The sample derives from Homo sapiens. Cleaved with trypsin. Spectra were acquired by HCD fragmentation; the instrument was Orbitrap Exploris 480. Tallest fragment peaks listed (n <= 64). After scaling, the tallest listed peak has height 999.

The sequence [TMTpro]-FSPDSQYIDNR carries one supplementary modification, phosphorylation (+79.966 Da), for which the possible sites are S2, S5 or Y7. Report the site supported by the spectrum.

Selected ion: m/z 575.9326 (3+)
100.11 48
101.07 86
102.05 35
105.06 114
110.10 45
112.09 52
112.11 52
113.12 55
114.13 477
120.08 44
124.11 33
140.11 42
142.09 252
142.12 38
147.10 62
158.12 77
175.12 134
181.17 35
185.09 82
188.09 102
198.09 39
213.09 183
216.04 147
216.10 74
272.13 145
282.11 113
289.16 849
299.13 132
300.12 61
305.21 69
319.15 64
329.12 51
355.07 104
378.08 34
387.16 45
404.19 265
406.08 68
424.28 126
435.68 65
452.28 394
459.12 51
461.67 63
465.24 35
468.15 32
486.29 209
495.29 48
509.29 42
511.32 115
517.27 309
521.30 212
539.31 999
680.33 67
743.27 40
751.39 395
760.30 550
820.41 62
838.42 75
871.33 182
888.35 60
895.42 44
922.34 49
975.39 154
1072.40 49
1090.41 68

The location is Y7: [TMTpro]-FSPDSQY[Phospho]IDNR. Localization to Y7 is in line with y5 at 760.30, b5 at 838.42 and y6 at 888.35; localization to S5 is not. Checked against b2 at 539.31, b4 at 751.39 and y5 at 760.30: Y7 fits, no fit for S2.

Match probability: 99%
Peak labels: 175.12 y1, 289.16 y2, 404.19 y3, 517.27 y4, 760.30 y5, 888.35 y6, 975.39 y7, 1090.41 y8, 452.28 b1, 539.31 b2, 751.39 b4, 838.42 b5, 272.13 y2-NH3, 387.16 y3-NH3, 743.27 y5-NH3, 871.33 y6-NH3, 435.68 y6-H2O²⁺, 1072.40 y8-H2O, 521.30 b2-H2O, 820.41 b5-H2O, 424.28 a1, 511.32 a2, 185.09 internal SP, 198.09 internal SQ-H2O, 213.09 internal PD, 216.10 internal SQ, 282.11 internal SPD-H2O, 300.12 internal SPD, 459.12 internal SQY[Phospho], 101.07 imm. Q, 112.09 imm. R-NH3, 120.08 imm. F, 216.04 imm. Y(ph), 305.21 cleaved tag